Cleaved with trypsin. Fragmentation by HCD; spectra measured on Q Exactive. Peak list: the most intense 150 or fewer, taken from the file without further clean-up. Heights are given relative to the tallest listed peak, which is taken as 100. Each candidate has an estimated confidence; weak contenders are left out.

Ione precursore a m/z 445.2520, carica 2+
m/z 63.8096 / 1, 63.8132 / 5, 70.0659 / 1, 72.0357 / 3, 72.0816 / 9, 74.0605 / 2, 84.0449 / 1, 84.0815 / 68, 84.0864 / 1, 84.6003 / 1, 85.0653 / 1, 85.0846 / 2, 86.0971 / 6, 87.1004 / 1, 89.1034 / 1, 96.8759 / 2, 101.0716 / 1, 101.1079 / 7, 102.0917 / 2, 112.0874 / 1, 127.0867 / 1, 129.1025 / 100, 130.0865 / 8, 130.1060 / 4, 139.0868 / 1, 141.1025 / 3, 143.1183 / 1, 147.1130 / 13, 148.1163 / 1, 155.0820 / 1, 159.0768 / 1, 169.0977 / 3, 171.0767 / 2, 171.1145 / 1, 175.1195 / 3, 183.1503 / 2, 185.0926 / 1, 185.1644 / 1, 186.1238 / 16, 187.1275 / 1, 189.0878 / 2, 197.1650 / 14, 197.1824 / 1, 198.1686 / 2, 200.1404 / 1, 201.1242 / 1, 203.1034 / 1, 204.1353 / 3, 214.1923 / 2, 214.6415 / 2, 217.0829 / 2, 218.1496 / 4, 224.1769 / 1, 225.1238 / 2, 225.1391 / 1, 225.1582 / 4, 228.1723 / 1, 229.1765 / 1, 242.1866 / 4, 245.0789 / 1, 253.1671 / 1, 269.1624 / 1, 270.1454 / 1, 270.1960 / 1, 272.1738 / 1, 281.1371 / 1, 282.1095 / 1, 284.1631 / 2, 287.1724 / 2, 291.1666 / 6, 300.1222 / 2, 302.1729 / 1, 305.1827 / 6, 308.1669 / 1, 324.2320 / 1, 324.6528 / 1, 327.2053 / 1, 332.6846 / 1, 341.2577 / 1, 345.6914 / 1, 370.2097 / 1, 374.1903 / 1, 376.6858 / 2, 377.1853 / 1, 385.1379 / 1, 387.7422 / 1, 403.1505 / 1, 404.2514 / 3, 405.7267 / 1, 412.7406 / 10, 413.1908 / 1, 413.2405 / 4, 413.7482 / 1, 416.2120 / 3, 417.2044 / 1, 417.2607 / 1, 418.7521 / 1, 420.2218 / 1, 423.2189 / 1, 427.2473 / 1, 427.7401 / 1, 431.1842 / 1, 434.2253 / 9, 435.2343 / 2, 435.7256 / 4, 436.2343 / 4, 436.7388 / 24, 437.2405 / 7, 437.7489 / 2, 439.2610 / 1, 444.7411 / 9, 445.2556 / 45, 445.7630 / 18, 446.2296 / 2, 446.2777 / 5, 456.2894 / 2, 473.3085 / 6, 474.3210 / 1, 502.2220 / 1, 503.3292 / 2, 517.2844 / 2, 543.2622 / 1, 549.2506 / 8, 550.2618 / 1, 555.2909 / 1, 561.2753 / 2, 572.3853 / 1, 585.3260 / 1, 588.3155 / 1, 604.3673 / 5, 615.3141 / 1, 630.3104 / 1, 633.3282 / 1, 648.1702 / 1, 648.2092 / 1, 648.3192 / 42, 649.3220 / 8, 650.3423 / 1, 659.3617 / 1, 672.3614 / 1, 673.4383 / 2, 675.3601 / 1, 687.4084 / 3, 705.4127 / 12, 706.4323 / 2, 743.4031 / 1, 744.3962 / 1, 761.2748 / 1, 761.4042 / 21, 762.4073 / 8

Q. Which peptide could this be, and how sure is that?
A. KIVDESAK (0.99)

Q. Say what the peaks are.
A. 147.1130 -> y1, 218.1496 -> y2, 305.1827 -> y3, 434.2253 -> y4, 549.2506 -> y5, 648.3192 -> y6, 761.4042 -> y7, 242.1866 -> b2, 341.2577 -> b3, 585.3260 -> b5, 672.3614 -> b6, 129.1025 -> y1-H2O, 130.0865 -> y1-NH3, 200.1404 -> y2-H2O, 201.1242 -> y2-NH3, 287.1724 -> y3-H2O, 416.2120 -> y4-H2O, 630.3104 -> y6-H2O, 224.1769 -> b2-H2O, 225.1582 -> b2-NH3, 324.2320 -> b3-NH3, 284.1631 -> b5-H2O++, 101.1079 -> a1, 214.1923 -> a2, 436.7388 -> prec-NH3++, 445.2556 -> prec++, 72.0816 -> V immonium, 84.0449 -> E-H2O immonium, 84.0815 -> K-NH3 immonium, 86.0971 -> L/I immonium, 87.1004 -> L/I immonium iso1, 130.1060 -> y1-H2O iso1, 148.1163 -> y1 iso1, 437.2405 -> prec-NH3++ iso1, 649.3220 -> y6 iso1, 762.4073 -> y7 iso1
Likely interfering peptide: GKTTVISGK/2 at m/z 445.77, with 186.1238 -> b2, 204.1353 -> y2, 291.1666 -> y3, 404.2514 -> y4, 604.3673 -> y6, 687.4084 -> b7, 705.4127 -> y7